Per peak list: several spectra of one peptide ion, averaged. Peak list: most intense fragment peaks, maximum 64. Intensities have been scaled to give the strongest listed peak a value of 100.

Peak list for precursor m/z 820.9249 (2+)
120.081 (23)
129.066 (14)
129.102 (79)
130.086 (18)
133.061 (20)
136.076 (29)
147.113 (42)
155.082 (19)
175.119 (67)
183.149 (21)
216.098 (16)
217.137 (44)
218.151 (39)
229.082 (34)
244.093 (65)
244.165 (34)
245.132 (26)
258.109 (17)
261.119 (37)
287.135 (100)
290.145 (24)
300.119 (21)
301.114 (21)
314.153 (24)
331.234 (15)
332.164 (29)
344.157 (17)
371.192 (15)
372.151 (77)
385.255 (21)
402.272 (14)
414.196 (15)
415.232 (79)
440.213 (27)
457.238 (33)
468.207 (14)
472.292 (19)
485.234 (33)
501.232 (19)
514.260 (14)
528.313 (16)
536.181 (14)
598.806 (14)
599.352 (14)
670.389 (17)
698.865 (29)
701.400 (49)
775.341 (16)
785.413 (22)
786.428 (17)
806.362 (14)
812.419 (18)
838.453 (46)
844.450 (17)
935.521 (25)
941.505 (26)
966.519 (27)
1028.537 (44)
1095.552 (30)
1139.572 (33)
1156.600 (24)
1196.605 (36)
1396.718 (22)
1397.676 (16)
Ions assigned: y1 175.119; y3 385.255; y4 472.292; y7 701.400; y8 838.453; y9 966.519; y10 1095.552; y11 1196.605; y11^2 598.806; y13 1396.718; y13^2 698.865; b2 245.132; b3 332.164; b3-H2O 314.153; a2 217.137; precursor-NH3^2 812.419
Candidate sequences:
- MLSLTEQHSAASPLR | 99%
Mods: none | Molecular formula: C69H117N21O23S | Intensity explained: 27% | Bond coverage: 10 of 14 | Order not shown by the fragments: M1-L2, S9-A11, P13-L14

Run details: Taxonomy: Escherichia coli. Which fragmentation method? HCD.